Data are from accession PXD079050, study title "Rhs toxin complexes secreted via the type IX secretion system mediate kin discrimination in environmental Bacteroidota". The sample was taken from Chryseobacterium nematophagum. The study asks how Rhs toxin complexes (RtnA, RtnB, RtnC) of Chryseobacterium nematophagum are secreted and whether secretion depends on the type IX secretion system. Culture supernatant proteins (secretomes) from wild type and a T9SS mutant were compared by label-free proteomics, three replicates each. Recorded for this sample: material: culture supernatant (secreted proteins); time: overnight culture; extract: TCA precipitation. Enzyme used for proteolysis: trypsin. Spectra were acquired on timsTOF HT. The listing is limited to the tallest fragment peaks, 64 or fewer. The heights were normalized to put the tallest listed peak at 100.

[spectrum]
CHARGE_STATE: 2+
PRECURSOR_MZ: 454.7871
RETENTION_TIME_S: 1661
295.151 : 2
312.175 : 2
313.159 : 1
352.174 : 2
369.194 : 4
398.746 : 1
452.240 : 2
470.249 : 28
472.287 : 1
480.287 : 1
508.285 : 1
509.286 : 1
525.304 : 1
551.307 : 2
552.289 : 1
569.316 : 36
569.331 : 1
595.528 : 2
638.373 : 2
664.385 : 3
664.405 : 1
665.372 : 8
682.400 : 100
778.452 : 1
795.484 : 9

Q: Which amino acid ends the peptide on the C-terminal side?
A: Arginine (R).

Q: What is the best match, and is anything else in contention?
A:
* LILVTGHR (99%)

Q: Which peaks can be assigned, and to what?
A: 295.15 y2-NH3; 312.18 y2; 352.17 y3-NH3; 452.24 y4-H2O; 470.25 y4; 551.31 y5-H2O; 552.29 y5-NH3; 569.32 y5; 664.39 y6-H2O; 665.37 y6-NH3; 682.40 y6; 778.45 y7-NH3; 795.48 y7

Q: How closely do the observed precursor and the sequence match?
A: m/z calculated: 454.7874. Resulting error: -0.8 ppm.

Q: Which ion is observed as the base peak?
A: m/z 682.400, ion y6, the last 6 residues (LVTGHR), charge 1+.

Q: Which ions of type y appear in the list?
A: y2, y4, y5, y6 and y7.

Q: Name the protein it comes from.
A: UDP-N-acetylglucosamine 2-epimerase (non-hydrolyzing) (D1631_06880, A0A3M7TJP0), residues 206 to 213 (shared; other genes: 1).